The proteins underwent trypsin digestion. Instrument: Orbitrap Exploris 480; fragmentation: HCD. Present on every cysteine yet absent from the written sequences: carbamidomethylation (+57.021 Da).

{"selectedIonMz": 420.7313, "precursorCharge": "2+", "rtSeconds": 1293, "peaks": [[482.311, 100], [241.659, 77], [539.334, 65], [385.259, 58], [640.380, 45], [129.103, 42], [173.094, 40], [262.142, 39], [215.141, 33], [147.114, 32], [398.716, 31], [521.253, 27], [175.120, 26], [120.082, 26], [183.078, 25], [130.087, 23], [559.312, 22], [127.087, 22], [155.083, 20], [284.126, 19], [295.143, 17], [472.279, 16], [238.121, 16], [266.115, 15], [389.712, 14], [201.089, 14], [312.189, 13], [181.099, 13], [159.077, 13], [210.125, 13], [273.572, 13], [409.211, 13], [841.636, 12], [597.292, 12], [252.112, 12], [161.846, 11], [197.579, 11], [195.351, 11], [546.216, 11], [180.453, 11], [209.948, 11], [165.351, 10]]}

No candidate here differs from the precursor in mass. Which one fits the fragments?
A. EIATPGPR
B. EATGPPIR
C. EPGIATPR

Final answer: B, EATGPPIR.

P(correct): 98%
Peaks accounted for:
y1: 175.12
y3: 385.26
y4: 482.31
y4²⁺: 241.66
y5: 539.33
y6: 640.38
b2: 201.09
b2-H2O: 183.08
b3-H2O: 284.13
a2: 173.09
int GP-CO: 127.09
int GP: 155.08
int TG: 159.08